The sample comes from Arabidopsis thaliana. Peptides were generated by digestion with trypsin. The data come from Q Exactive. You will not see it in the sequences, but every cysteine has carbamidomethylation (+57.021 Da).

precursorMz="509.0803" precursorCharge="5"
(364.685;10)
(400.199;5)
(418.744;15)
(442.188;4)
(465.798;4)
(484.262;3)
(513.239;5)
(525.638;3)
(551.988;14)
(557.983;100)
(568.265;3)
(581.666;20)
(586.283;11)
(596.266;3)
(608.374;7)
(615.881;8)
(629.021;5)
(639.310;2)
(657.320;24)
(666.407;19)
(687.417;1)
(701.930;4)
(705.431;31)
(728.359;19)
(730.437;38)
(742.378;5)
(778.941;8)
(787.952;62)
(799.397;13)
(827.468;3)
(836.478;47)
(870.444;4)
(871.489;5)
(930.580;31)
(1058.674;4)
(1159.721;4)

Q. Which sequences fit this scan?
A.
- SKDSPAAAAAPDGATATKPKPPPIGPK, 99%

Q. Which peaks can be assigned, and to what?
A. {"b_8²⁺": 364.685, "b_9²⁺": 400.199, "y_9²⁺": 465.798, "y_16³⁺": 525.638, "y_17³⁺": 557.983, "b_6-H2O": 568.265, "y_18³⁺": 581.666, "b_6": 586.283, "y_6": 608.374, "y_12²⁺": 615.881, "y_20³⁺": 629.021, "b_7-H2O": 639.310, "b_7": 657.320, "y_13²⁺": 666.407, "y_14²⁺": 701.930, "y_7": 705.431, "b_8": 728.359, "y_15²⁺": 730.437, "y_16-H2O²⁺": 778.941, "y_16²⁺": 787.952, "b_9": 799.397, "y_17-H2O²⁺": 827.468, "y_17²⁺": 836.478, "b_10": 870.444, "y_9": 930.580, "y_10": 1058.674, "y_11": 1159.721}

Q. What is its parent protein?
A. Photosystem I reaction center subunit IV A, chloroplastic (PSAE1, Q9S831), residues 56 to 82; number of other genes with the same peptide: 2.